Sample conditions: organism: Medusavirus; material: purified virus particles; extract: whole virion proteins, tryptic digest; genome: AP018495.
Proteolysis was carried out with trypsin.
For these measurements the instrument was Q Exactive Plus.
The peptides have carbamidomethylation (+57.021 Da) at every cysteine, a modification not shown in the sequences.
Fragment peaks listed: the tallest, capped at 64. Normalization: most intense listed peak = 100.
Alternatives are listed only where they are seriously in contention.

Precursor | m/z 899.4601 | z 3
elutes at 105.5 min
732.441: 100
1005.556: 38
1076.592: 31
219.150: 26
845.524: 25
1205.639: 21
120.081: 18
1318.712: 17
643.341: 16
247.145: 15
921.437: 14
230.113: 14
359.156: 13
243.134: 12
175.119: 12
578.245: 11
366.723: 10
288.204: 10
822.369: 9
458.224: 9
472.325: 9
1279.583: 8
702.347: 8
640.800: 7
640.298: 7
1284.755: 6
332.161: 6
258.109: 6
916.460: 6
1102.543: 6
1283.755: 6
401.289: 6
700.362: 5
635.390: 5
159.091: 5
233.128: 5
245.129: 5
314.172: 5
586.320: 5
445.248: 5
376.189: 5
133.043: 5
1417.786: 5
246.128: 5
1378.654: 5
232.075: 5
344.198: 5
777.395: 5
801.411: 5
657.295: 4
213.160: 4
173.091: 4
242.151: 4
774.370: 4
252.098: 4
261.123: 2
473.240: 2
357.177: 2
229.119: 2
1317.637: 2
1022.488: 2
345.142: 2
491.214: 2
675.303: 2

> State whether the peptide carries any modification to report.
No, there is none to report.

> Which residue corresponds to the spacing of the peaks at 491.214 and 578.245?
The spacing comes out at 87.031. That corresponds to serine (S), residue mass 87.032.

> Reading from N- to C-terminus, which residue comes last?
R = arginine.

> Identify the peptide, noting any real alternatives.
FVEDSPFVTQEVLEACLPYALLR
Confidence: very high

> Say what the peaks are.
m/z 732.441: y6
m/z 1005.556: y8
m/z 1076.592: y9
m/z 219.150: a2
m/z 845.524: y7
m/z 1205.639: y10
m/z 120.081: Imm-F
m/z 1318.712: y11
m/z 247.145: b2
m/z 921.437: b8
m/z 230.113: internal TQ
m/z 359.156: internal TQE
m/z 243.134: internal LE
m/z 175.119: y1
m/z 578.245: b5
m/z 366.723: y6^2
m/z 288.204: y2
m/z 822.369: b7
m/z 458.224: internal VTQE
m/z 472.325: y4
m/z 1279.583: b11
m/z 702.347: internal PFVTQE
m/z 332.161: internal SPF
m/z 258.109: internal QE
m/z 401.289: y3
m/z 635.390: y5
m/z 233.128: internal PY-CO
m/z 245.129: internal PF
m/z 314.172: internal LEA
m/z 445.248: internal PFVT
m/z 376.189: b3
m/z 133.043: Imm-C(cam)
m/z 1417.786: y12
m/z 1378.654: b12
m/z 232.075: internal AC
m/z 344.198: internal PFV
m/z 657.295: b6-H2O
m/z 213.160: internal VL
m/z 261.123: internal PY
m/z 357.177: internal QEV
m/z 229.119: internal VE
m/z 1022.488: b9
m/z 491.214: b4
m/z 675.303: b6

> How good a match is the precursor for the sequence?
m/z calculated: 899.4595. Resulting error: +0.6 ppm.